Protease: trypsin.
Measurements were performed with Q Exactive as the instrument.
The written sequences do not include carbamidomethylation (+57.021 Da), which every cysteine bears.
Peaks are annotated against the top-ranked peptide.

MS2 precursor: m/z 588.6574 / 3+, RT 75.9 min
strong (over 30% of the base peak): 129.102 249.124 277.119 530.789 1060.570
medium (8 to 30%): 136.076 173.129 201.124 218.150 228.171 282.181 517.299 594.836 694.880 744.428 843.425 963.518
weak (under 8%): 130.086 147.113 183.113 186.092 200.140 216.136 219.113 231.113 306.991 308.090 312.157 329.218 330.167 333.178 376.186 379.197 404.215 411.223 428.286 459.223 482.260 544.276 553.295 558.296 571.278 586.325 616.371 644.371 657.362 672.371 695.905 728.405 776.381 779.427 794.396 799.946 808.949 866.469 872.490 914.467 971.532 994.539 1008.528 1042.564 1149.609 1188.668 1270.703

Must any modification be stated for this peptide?
Modifications to report: none.

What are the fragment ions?
147.113 y1 +K; 218.150 y2 +A; 333.178 y3 +D; 404.215 y4 +A; 517.299 y5 +L; 616.371 y6 +V; 779.427 y7 +Y; 866.469 y8 +S; 963.518 y9 +P; 482.260 y9(2+); 1060.570 y10 +P; 530.789 y10(2+); 1188.668 y11 +K; 594.836 y11(2+); 644.371 y12(2+) +V; 744.428 y14(2+) +VT; 808.949 y15(2+) +E; 277.119 b2 +FE; 376.186 b3 +V; 129.102 y1-18; 130.086 y1-17; 200.140 y2-18; 201.124 y2-17; 1042.564 y10-18; 586.325 y11-17(2+); 1270.703 y12-17; 799.946 y15-18(2+); 459.223 b4-18; 558.296 b5-18; 672.371 b12-17(2+); 249.124 a2; 228.171 VK internal; 312.157 EVT-18 internal; 329.218 TVK internal; 330.167 EVT internal; 428.286 VTVK internal; 544.276 PPSYV internal; 657.362 PPSYVL internal; 136.076 imm. Y

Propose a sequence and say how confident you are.
  FEVTVKPPSYVLADAK (confidence 99%)

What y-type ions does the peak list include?
y1, y2, y3, y4, y5, y6, y7, y8, y9, y10, y11, y12, y14 and y15.

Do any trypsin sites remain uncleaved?
No.

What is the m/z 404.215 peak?
What appears at m/z 404.215 is y4, namely the last 4 residues (ADAK), charge 1+.

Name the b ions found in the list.
b2 and b3.